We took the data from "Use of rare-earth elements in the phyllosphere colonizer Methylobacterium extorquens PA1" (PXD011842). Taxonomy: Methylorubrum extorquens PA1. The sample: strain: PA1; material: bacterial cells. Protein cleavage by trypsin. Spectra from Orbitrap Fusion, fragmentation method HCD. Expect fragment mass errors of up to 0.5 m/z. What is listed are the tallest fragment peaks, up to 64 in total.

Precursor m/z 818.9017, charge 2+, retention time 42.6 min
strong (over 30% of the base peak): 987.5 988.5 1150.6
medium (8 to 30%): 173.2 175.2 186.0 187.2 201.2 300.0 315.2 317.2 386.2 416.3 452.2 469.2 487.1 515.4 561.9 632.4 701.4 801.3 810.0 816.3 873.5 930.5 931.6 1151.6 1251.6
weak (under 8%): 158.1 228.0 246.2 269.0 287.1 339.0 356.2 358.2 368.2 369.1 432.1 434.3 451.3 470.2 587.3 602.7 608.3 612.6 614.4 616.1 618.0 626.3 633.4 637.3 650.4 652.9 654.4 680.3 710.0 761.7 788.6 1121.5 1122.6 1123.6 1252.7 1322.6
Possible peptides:
1) SLNATYGGGDGEVVAAR (almost certain)
Molecular formula: C68H109N21O26; Mass error: +2.2 ppm; Share of listed intensity explained: 69%; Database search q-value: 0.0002
Peak labels:
y(11)	987.5
y(12)	1150.6
y(11) 13C	988.5
y(10)	930.5
y(13)	1251.6
b(3)	315.2
a(2)	173.2
y(7)	701.4
y(3)	317.2
b(6)-H2O	632.4
b(2)	201.2
b(4)	386.2
b(5)-H2O	469.2
y(12) 13C	1151.6
y(4)	416.3
precursor-H2O^2	810.0
y(9)	873.5
y(10) 13C	931.6
y(5)	515.4
b(5)	487.1
y(1)	175.2
b(12)	1122.6
y(2)	246.2
b(12) 13C	1123.6
y(13) 13C	1252.7
y(14)	1322.6
y(1)-NH3	158.1
b(6)	650.4
a(4)	358.2
b(4)-H2O	368.2